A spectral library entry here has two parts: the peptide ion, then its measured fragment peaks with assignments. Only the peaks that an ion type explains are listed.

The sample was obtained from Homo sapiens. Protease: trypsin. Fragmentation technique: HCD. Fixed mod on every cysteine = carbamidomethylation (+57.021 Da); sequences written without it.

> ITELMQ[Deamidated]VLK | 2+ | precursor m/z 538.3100
m/z=129.102, I=30 [y1-H2O]
m/z=147.113, I=27 [y1]
m/z=185.164, I=19 [int. VL-CO]
m/z=187.144, I=90 [a2]
m/z=197.128, I=41 [b2-H2O]
m/z=203.102, I=16 [int. TE-CO]
m/z=213.159, I=16 [int. VL]
m/z=215.139, I=54 [b2]
m/z=217.136, I=19 [int. LM-CO]
m/z=231.097, I=23 [int. TE]
m/z=245.131, I=16 [int. LM]
m/z=260.196, I=26 [y2]
m/z=261.089, I=22 [int. MQ[Deamidated]]
m/z=326.170, I=21 [b3-H2O]
m/z=344.180, I=22 [b3]
m/z=359.264, I=28 [y3]
m/z=360.158, I=28 [int. MQ[Deamidated]V]
m/z=374.173, I=21 [int. ELM]
m/z=473.241, I=20 [int. LMQ[Deamidated]V]
m/z=488.309, I=19 [y4]
m/z=503.219, I=16 [int. ELMQ[Deamidated]]
m/z=619.349, I=37 [y5]
m/z=732.433, I=56 [y6]
m/z=861.474, I=100 [y7]
m/z=962.522, I=99 [y8]
Posterior probability: 0.90

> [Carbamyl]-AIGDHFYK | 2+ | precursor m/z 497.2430
m/z=110.071, I=5 [imm. H]
m/z=115.050, I=25 [b1]
m/z=120.081, I=17 [imm. F]
m/z=129.102, I=14 [y1-H2O]
m/z=130.086, I=13 [y1-NH3]
m/z=136.076, I=11 [imm. Y]
m/z=147.113, I=22 [y1]
m/z=200.139, I=34 [a2]
m/z=228.134, I=16 [b2]
m/z=310.114, I=10 [int. GDH]
m/z=310.176, I=13 [y2]
m/z=383.679, I=14 [y6++]
m/z=440.222, I=32 [y7++]
m/z=457.183, I=15 [int. GDHF]
m/z=457.244, I=11 [y3]
m/z=488.729, I=19 [parent-NH3++]
m/z=537.242, I=5 [b5]
m/z=594.303, I=17 [y4]
m/z=709.329, I=8 [y5]
m/z=748.340, I=6 [y6-H2O]
m/z=766.351, I=100 [y6]
m/z=879.436, I=23 [y7]
Posterior probability: 0.99

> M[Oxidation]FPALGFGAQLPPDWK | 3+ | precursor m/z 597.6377
m/z=120.081, I=27 [imm. F]
m/z=129.066, I=8 [int. GA]
m/z=129.103, I=6 [y1-H2O]
m/z=147.113, I=7 [y1]
m/z=200.103, I=7 [int. AQ]
m/z=257.124, I=8 [int. GAQ]
m/z=267.116, I=15 [a2]
m/z=295.111, I=7 [b2]
m/z=310.140, I=30 [int. PPD]
m/z=321.667, I=6 [y5++]
m/z=333.192, I=29 [y2]
m/z=545.271, I=12 [y4]
m/z=576.284, I=6 [b5]
m/z=624.315, I=14 [y5-H2O]
m/z=633.306, I=17 [b6]
m/z=642.325, I=100 [y5]
m/z=755.410, I=18 [y6]
m/z=780.375, I=7 [b7]
m/z=837.391, I=16 [b8]
m/z=1036.494, I=11 [b10]
Posterior probability: 0.99

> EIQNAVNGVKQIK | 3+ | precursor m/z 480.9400
m/z=186.087, I=15 [int. NA]
m/z=215.139, I=100 [a2]
m/z=225.123, I=25 [b2-H2O]
m/z=243.108, I=11 [int. QN]
m/z=243.133, I=10 [b2]
m/z=285.154, I=8 [int. NAV]
m/z=353.181, I=27 [b3-H2O]
m/z=370.245, I=9 [y3-H2O]
m/z=371.229, I=10 [y3-NH3]
m/z=385.229, I=8 [y7-NH3++]
m/z=393.745, I=50 [y7++]
m/z=443.280, I=41 [y8++]
m/z=478.798, I=60 [y9++]
m/z=516.349, I=39 [y4]
m/z=527.302, I=16 [y10-NH3++]
m/z=535.821, I=95 [y10++]
m/z=591.335, I=97 [y11-NH3++]
m/z=599.850, I=38 [y11++]
m/z=672.439, I=42 [y6]
m/z=769.458, I=25 [y7-NH3]
m/z=786.483, I=75 [y7]
m/z=885.555, I=29 [y8]
m/z=956.586, I=13 [y9]
Posterior probability: 0.90

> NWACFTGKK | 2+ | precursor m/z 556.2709
m/z=120.081, I=21 [imm. F]
m/z=129.102, I=100 [y1-H2O]
m/z=130.086, I=24 [y1-NH3]
m/z=133.043, I=10 [imm. C(cam)]
m/z=147.113, I=43 [y1]
m/z=159.092, I=69 [imm. W]
m/z=186.124, I=35 [int. GK]
m/z=232.075, I=18 [int. AC]
m/z=273.135, I=88 [a2]
m/z=275.208, I=8 [y2]
m/z=284.103, I=24 [b2-NH3]
m/z=287.172, I=13 [int. TGK]
m/z=301.130, I=18 [b2]
m/z=332.229, I=24 [y3]
m/z=372.168, I=6 [b3]
m/z=433.277, I=17 [y4]
m/z=580.346, I=12 [y5]
m/z=740.376, I=26 [y6]
m/z=811.414, I=56 [y7]
Posterior probability: 0.99